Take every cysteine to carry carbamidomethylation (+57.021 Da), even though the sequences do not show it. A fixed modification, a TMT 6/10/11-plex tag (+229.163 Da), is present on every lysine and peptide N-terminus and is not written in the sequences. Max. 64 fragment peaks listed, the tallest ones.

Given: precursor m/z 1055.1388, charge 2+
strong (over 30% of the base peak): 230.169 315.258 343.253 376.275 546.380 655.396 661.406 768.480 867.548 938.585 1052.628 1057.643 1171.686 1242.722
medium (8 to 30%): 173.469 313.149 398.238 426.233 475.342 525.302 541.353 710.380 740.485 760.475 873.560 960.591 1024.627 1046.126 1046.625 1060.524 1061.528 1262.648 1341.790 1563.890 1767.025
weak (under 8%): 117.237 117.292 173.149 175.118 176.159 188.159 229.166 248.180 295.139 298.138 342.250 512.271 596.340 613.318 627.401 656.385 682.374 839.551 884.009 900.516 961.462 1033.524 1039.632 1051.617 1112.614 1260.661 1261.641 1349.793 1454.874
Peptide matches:
  LPTNIVANPSLVDAVK | secure, 99%
Modified residues: only the fixed ones; Formula: C90[13C]8H167N21[15N]2O27; Error: +0.9 ppm; Share of listed intensity explained: 86%; Backbone bonds with an ion: 14 of 15; Protein's organism: Chaetomium thermophilum; Neutral mass: 2108.263 Da; Residues the ladder does not order: P2-T3
Ions assigned: whole tag 230.169; int(PTN-H2O) 295.139; int(PTN) 313.149; a1 315.258; b1 343.253; y1 376.275; int(NIVA) 398.238; int(PTNI) 426.233; y2 475.342; int(PSLVD) 512.271; int(PTNIV) 525.302; b3 541.353; y3 546.380; int(PTNIVA) 596.340; a4 627.401; b4 655.396; y4 661.406; a5 740.485; y5 760.475; b5 768.480; a6 839.551; b6 867.548; y6 873.560; y15++ 884.009; b7 938.585; y7 960.591; a8 1024.627; y8-H2O 1039.632; p-H2O++ 1046.126; p-NH3++ 1046.625; b8 1052.628; y8 1057.643; y9 1171.686; y10 1242.722; y11 1341.790; b11 1349.793; y12 1454.874; b13 1563.890; y15 1767.025

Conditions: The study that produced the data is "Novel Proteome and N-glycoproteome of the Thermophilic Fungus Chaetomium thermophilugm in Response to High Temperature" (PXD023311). Biological source: Thermochaetoides thermophila. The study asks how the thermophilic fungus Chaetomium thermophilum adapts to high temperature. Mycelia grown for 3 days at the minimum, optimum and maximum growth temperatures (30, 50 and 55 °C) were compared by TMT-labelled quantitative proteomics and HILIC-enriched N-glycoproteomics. Conditions of this sample: strain: CGMCC 3.17990; material: mycelium; medium: CCM medium; time: 3 days growth; temperature: 30, 50 and 55 °C mixed in one TMT set; fraction: 18. Enzyme: trypsin. Data were collected with HCD fragmentation on Q Exactive Plus.